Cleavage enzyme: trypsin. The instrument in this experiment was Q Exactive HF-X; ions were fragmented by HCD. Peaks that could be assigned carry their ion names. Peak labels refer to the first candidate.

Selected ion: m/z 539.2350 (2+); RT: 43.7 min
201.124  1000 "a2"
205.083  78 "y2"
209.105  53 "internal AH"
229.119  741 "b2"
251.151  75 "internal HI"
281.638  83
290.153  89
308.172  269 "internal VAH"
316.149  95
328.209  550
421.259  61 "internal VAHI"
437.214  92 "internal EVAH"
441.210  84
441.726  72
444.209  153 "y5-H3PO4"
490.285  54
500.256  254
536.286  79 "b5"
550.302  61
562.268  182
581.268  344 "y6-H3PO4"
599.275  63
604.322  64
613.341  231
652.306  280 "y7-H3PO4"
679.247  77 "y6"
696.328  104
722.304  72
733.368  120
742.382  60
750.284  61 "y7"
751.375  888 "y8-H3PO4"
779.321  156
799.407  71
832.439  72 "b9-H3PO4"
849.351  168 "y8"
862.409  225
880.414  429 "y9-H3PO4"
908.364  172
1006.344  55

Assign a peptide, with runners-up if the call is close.
1. VEVAHIS(ph)GGE	very high

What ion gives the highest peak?
Identity of m/z 201.124: a2 - the first 2 residues (VE), charge 1+, minus CO.

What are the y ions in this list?
y2, y6, y7 and y8.

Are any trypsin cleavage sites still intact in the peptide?
The peptide contains none.

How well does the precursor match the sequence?
The expected m/z is 539.2343, making the error +1.4 ppm.